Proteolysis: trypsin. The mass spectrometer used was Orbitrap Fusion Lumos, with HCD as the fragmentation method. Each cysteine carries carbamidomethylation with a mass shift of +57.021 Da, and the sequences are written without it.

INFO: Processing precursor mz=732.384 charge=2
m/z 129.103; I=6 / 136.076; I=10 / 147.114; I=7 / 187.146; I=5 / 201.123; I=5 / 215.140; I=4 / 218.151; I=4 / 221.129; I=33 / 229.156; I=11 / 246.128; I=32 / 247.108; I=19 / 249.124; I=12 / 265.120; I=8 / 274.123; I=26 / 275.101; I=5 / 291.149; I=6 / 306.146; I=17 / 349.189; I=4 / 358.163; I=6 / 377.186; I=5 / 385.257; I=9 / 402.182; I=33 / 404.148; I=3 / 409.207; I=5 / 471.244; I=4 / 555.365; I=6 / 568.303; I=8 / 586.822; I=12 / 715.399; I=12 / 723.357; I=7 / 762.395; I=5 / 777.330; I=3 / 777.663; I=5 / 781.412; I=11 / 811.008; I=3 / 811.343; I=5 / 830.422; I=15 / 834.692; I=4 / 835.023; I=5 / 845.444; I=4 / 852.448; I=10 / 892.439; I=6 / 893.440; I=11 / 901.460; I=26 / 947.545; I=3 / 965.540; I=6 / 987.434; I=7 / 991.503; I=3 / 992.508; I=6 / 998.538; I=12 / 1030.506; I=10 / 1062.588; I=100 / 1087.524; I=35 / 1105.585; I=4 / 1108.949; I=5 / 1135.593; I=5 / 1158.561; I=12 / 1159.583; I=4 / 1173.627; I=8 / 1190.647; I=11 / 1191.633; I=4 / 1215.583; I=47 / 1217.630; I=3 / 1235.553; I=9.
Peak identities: 129.103 -> y1-H2O | 147.114 -> y1 | 201.123 -> y2-NH3 | 218.151 -> y2 | 246.128 -> a2 | 274.123 -> b2 | 402.182 -> b3 | 586.822 -> y11-H2O++ | 781.412 -> y7 | 852.448 -> y8 | 965.540 -> y9 | 1062.588 -> y10 | 1173.627 -> y11-NH3 | 1190.647 -> y11
Rank 1: CLQPLASETFVAK [confident]
Mods: only the fixed ones; Chemical formula: C65H106N16O20S; Theoretical neutral mass: 1462.7490 Da; Neutral mass: 1462.753 Da; Stretches of unproven order: C1-L2, S7-V11